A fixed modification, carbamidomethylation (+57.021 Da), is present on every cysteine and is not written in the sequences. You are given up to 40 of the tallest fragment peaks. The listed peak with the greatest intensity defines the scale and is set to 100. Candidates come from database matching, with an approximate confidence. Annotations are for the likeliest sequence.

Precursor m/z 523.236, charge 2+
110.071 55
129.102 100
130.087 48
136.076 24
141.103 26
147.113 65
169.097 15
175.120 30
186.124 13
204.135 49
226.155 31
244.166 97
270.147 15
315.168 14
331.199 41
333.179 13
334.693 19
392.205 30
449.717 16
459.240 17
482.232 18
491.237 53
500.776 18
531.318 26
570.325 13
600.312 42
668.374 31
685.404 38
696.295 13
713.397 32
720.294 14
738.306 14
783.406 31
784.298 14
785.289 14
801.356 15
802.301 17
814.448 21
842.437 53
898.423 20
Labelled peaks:
- 147.11: y_1 +K
- 244.17: y_2 +P
- 331.20: y_3 +S
- 531.32: y_5 +SI
- 668.37: y_6 +H
- 334.69: y_6²⁺
- 783.41: y_7 +D
- 392.21: y_7²⁺
- 898.42: y_8 +N[Deamidated]
- 449.72: y_8²⁺
- 802.30: b_7
- 129.10: y_1-H2O
- 130.09: y_1-NH3
- 226.16: y_2-H2O
- 738.31: b_7-CH4SO
- 784.30: b_7-H2O
- 785.29: b_7-NH3
- 491.24: precursor-CH4SO²⁺
- 110.07: immonium H
Top hit: M[Oxidation]N[Deamidated]DHSISPK, probability 0.99
Chemical formula: C42H68N12O17S
Calculated monoisotopic mass: 1044.4546 Da
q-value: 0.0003
Precursor neutral mass: 1044.457 Da

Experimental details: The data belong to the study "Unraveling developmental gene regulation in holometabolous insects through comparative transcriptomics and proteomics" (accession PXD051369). The material is from Bombyx mori. Sample conditions: material: whole animal; time: pupa, day 3 post-pupation; stage: pupa. The digesting enzyme was trypsin. Run on Orbitrap Exploris 480, fragmented with HCD.